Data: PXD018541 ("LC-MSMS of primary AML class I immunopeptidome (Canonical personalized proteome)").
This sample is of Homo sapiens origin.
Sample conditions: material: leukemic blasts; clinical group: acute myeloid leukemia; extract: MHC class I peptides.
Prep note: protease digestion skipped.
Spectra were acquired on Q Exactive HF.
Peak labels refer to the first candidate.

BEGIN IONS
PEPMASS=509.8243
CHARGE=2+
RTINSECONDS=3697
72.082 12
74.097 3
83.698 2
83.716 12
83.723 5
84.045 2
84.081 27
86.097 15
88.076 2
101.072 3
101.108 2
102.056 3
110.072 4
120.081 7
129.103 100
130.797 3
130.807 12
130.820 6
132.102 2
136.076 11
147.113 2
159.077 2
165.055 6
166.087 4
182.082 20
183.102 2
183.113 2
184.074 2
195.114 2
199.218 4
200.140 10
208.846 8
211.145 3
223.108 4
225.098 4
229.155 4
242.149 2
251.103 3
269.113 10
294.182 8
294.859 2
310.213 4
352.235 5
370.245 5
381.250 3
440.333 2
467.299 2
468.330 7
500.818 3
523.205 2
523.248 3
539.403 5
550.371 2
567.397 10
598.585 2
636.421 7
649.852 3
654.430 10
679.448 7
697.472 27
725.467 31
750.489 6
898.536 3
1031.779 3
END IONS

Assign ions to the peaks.
166.087 y1, 294.182 y2, 468.330 b4, 567.397 b5, 654.430 b6, 725.467 b7, 352.235 b3-NH3, 550.371 b5-NH3, 636.421 b6-H2O, 440.333 a4, 539.403 a5, 697.472 a7, 500.818 prec-H2O^2, 72.082 imm V, 84.081 imm K-NH3, 86.097 imm L/I, 101.108 imm K, 120.081 imm F

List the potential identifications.
RVLVVSAKF (confidence 99%)
Probably co-isolated: KLQPLVASY/2 at m/z 509.80, with 182.082 y1, 269.113 y2, 370.245 b3, 467.299 b4, 679.448 b6, 750.489 b7